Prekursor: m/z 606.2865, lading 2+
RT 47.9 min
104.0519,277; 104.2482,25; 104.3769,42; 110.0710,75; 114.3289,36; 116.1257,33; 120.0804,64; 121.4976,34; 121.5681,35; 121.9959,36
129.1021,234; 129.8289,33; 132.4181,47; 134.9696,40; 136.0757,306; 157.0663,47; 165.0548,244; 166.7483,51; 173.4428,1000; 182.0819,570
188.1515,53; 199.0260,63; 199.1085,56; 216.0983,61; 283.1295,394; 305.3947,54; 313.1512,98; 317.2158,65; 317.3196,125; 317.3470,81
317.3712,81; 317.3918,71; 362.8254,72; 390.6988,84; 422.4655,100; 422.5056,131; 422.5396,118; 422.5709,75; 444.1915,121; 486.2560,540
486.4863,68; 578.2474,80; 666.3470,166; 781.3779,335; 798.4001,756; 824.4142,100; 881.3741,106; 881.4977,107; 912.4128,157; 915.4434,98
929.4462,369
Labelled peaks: imm. M = 104.05; imm. Y = 136.08; y(1) = 182.08; internal PT = 199.11; internal TN = 216.10; y(2) = 283.13; internal PTN = 313.15; b(7)-H2O^2 = 390.70; internal PTNM = 444.19; b(4) = 486.26; b(6)-H2O = 666.35; b(7)-NH3 = 781.38; b(7) = 798.40; b(8)-NH3 = 912.41; b(8) = 929.45
Suggested sequence: KELDPTNMTY (prob. 90%)
Modifications: none | Molecular formula: C52H82N12O19S | Theoretical neutral mass: 1210.5540 Da | Backbone bonds with an ion: 4 of 9 | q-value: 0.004 | Order not fixed by the main ion series: K1-D4, P5-N7

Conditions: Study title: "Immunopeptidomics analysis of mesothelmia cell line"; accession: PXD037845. Biological source: Homo sapiens. Protease treatment was omitted before the peptides were measured. Data were collected on Orbitrap Fusion.